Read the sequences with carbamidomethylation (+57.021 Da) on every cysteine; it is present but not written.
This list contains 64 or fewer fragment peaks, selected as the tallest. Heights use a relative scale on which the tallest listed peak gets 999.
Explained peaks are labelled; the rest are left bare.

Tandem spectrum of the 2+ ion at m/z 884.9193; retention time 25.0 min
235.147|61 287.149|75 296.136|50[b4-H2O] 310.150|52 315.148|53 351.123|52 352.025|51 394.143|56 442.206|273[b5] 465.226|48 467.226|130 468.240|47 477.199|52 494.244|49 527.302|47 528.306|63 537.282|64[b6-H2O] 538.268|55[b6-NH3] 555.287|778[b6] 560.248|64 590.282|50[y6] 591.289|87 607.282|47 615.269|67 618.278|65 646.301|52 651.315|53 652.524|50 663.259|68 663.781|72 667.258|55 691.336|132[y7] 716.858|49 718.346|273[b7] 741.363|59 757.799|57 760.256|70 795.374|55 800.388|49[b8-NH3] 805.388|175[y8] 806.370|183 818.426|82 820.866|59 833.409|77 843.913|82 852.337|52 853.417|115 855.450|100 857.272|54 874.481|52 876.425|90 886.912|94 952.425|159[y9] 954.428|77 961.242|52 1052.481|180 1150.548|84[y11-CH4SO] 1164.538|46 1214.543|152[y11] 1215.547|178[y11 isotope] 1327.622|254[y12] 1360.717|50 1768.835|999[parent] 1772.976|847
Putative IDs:
  GGQAQIYVM(ox)NTDGSGVR: 0.90
Modified residues: oxidation on M9
Share of listed intensity explained: 48%
Protein match: Tol-Pal system protein TolB (tolB, Q9A3H4)
Protein positions: 310-326

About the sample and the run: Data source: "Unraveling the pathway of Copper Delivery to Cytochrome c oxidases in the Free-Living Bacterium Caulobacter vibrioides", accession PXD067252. The sample was sourced from Caulobacter vibrioides NA1000. Sample details: strain: NA1000; material: whole cells. Proteolysis: trypsin. The experiment used timsTOF Pro as its mass spectrometer.